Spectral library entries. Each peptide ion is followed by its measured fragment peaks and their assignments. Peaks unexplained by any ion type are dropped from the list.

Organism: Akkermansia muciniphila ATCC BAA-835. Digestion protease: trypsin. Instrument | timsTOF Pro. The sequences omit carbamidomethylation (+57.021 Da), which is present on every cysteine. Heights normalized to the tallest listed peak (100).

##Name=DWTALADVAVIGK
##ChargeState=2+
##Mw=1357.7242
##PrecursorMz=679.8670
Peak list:
m/z 204.134 intensiteit 6 (y2) | m/z 274.120 intensiteit 44 (a2) | m/z 284.102 intensiteit 13 (b2-H2O) |
m/z 300.155 intensiteit 5 (internal LAD) | m/z 302.113 intensiteit 38 (b2) | m/z 317.216 intensiteit 44 (y3) |
m/z 357.176 intensiteit 20 (internal ADVA) | m/z 371.189 intensiteit 6 (internal ALAD) | m/z 385.150 intensiteit 34 (b3-H2O) |
m/z 399.219 intensiteit 13 (internal LADV) | m/z 403.160 intensiteit 21 (b3) | m/z 416.291 intensiteit 19 (y4) |
m/z 456.187 intensiteit 88 (b4-H2O) | m/z 474.198 intensiteit 71 (b4) | m/z 520.304 intensiteit 6 (y11-H2O 2+) |
m/z 529.314 intensiteit 9 (y11 2+) | m/z 559.288 intensiteit 12 (a5) | m/z 586.390 intensiteit 15 (y6) |
m/z 587.284 intensiteit 9 (b5) | m/z 630.327 intensiteit 7 (a6) | m/z 658.317 intensiteit 5 (b6) |
m/z 670.867 intensiteit 19 (p-H2O 2+) | m/z 701.418 intensiteit 65 (y7) | m/z 772.453 intensiteit 100 (y8) |
m/z 872.413 intensiteit 11 (b8) | m/z 885.534 intensiteit 99 (y9) | m/z 956.569 intensiteit 44 (y10) |
m/z 1042.509 intensiteit 5 (b10) | m/z 1057.616 intensiteit 32 (y11)
Reliability: 99%

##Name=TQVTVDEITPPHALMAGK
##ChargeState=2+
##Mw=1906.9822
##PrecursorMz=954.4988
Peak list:
m/z 275.170 intensiteit 2 (y3) | m/z 329.182 intensiteit 3 (b3) | m/z 412.219 intensiteit 3 (b4-H2O) |
m/z 430.228 intensiteit 2 (b4) | m/z 511.284 intensiteit 5 (b5-H2O) | m/z 529.292 intensiteit 2 (b5) |
m/z 644.320 intensiteit 4 (b6) | m/z 755.356 intensiteit 2 (b7-H2O) | m/z 773.365 intensiteit 4 (b7) |
m/z 790.403 intensiteit 1 (y15 2+) | m/z 824.440 intensiteit 1 (y8) | m/z 868.439 intensiteit 2 (b8-H2O) |
m/z 886.449 intensiteit 4 (b8) | m/z 921.493 intensiteit 15 (y9) | m/z 969.489 intensiteit 2 (b9-H2O) |
m/z 987.498 intensiteit 6 (b9) | m/z 1022.542 intensiteit 7 (y10) | m/z 1379.691 intensiteit 1 (y13) |
m/z 1678.875 intensiteit 4 (y16) | m/z 1907.985 intensiteit 100 (p)
Reliability: 99%

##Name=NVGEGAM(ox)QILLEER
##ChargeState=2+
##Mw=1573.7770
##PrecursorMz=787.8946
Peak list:
m/z 304.161 intensiteit 27 (y2) | m/z 400.182 intensiteit 34 (b4) | m/z 404.158 intensiteit 8 (internal GAM(ox)Q) |
m/z 433.207 intensiteit 46 (y3) | m/z 515.279 intensiteit 9 (y8-H2O 2+) | m/z 528.234 intensiteit 11 (b6) |
m/z 546.287 intensiteit 61 (y4) | m/z 588.313 intensiteit 7 (y10 2+) | m/z 659.371 intensiteit 59 (y5) |
m/z 772.453 intensiteit 19 (y6) | m/z 900.506 intensiteit 17 (y7) | m/z 1047.548 intensiteit 9 (y8) |
m/z 1175.602 intensiteit 20 (y10) | m/z 1361.667 intensiteit 100 (y12)
Reliability: 99%

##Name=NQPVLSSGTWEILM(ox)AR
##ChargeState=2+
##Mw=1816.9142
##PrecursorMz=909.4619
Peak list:
m/z 226.086 intensiteit 5 (b2-NH3) | m/z 243.107 intensiteit 8 (b2) | m/z 310.212 intensiteit 4 (internal PVL) |
m/z 393.188 intensiteit 5 (y3) | m/z 439.224 intensiteit 9 (b4) | m/z 535.288 intensiteit 4 (b5-NH3) |
m/z 552.315 intensiteit 17 (b5) | m/z 619.359 intensiteit 5 (y5) | m/z 639.339 intensiteit 7 (b6) |
m/z 708.363 intensiteit 11 (b7-H2O) | m/z 852.439 intensiteit 7 (y15 2+) | m/z 900.958 intensiteit 6 (p-NH3 2+) |
m/z 934.476 intensiteit 2 (y7) | m/z 1035.512 intensiteit 4 (y8) | m/z 1182.553 intensiteit 4 (b11-NH3) |
m/z 1199.566 intensiteit 3 (b11) | m/z 1575.814 intensiteit 70 (y14) | m/z 1817.915 intensiteit 100 (p)
Reliability: 99%